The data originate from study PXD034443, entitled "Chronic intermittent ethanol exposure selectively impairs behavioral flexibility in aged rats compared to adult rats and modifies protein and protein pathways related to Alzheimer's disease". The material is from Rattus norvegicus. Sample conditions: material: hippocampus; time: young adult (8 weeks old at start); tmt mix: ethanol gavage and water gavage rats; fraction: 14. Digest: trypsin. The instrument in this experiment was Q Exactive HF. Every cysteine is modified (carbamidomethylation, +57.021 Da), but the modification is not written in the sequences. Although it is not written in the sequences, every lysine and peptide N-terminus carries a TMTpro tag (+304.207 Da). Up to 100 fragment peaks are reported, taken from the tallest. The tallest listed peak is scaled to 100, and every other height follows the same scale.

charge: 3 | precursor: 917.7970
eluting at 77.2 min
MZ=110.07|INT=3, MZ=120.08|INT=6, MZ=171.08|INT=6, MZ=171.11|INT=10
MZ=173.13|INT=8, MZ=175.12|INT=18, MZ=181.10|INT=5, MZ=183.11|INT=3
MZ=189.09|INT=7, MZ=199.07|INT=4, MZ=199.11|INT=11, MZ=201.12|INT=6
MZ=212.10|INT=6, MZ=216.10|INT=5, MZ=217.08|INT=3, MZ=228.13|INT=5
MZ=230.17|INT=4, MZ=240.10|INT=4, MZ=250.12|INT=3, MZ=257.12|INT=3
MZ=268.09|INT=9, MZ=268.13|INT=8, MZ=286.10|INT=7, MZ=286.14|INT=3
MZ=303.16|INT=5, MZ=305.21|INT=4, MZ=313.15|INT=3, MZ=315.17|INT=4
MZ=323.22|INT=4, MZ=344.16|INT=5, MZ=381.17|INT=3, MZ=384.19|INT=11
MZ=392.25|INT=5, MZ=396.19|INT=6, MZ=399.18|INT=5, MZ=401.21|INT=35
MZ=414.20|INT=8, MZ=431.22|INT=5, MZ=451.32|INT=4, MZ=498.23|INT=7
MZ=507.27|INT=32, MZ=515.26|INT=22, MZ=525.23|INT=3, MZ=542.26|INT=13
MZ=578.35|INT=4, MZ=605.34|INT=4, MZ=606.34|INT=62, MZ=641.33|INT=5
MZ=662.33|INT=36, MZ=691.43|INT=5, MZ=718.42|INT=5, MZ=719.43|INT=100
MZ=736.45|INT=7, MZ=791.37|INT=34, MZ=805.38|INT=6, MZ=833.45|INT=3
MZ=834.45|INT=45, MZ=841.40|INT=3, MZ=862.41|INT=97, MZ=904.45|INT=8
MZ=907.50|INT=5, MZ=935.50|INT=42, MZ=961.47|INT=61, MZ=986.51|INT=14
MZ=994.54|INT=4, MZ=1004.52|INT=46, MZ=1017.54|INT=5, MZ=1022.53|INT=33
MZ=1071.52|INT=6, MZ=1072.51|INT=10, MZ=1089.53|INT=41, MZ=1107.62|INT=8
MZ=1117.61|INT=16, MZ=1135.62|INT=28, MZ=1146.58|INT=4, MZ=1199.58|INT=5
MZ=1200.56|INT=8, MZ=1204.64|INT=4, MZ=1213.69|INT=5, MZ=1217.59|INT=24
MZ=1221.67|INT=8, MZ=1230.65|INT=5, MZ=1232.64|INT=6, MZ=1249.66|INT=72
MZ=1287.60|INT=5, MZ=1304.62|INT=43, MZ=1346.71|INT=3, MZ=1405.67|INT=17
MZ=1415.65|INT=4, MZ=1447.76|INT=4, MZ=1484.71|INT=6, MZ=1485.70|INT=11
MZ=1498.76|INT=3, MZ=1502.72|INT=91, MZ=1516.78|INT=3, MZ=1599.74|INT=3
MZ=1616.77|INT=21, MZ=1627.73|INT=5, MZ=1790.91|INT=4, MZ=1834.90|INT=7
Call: SDVLN[+0.9840]TSLNPTSQQVAEFNPER (99%)
Elemental formula: C111[13C]7H188N30[15N]2O43; Bonds covered: 20 of 21; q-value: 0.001; Taxon: Rattus norvegicus; Residues whose order the peaks leave open: P20-E21
Ion assignments: 719.43 -> b4 | 862.41 -> y7 | 1502.72 -> y13 | 1249.66 -> b9 | 606.34 -> b3 | 961.47 -> y8 | 1004.52 -> b7-H2O | 834.45 -> b5 | 1304.62 -> y11 | 935.50 -> b6 | 1089.53 -> y9 | 662.33 -> y5 | 401.21 -> y3 | 791.37 -> y6 | 1022.53 -> b7 | 507.27 -> b2 | 1135.62 -> b8 | 1217.59 -> y10 | 515.26 -> y4 | 1616.77 -> y14 | 175.12 -> y1 | 1405.67 -> y12 | 1117.61 -> b8-H2O | 542.26 -> internal-PTSQQ | 1485.70 -> y13-NH3 | 384.19 -> y3-NH3 | 199.11 -> internal-PT | 1072.51 -> y9-NH3 | 171.11 -> internal-VA | 414.20 -> internal-PTSQ | 1221.67 -> a9 | 173.13 -> internal-SL-CO | 1200.56 -> y10-NH3 | 1107.62 -> a8 | 268.13 -> internal-PTS-H2O | 498.23 -> y4-NH3 | 189.09 -> internal-TS | 171.08 -> internal-TS-H2O | 1232.64 -> b9-NH3 | 1484.71 -> y13-H2O | 120.08 -> imm F | 1071.52 -> y9-H2O | 212.10 -> internal-NP | 201.12 -> internal-SL | 396.19 -> y6²⁺ | 691.43 -> a4 | 641.33 -> internal-PTSQQV | 1199.58 -> y10-H2O | 344.16 -> internal-SQQ | 216.10 -> internal-SQ | 392.25 -> b1 | 1287.60 -> y11-NH3 | 907.50 -> a6 | 181.10 -> internal-PT-H2O | 228.13 -> internal-LN | 315.17 -> internal-SLN | 578.35 -> a3 | 199.07 -> internal-N[+0.9840]T-H2O | 1790.91 -> b14 | 994.54 -> a7 | 1447.76 -> b11 | 305.21 -> whole tag | 1516.78 -> b12-H2O | 257.12 -> internal-QQ | 1599.74 -> y14-NH3 | 313.15 -> internal-NPT | 183.11 -> internal-SL-H2O | 286.14 -> internal-PTS | 1346.71 -> b10 | 217.08 -> internal-N[+0.9840]T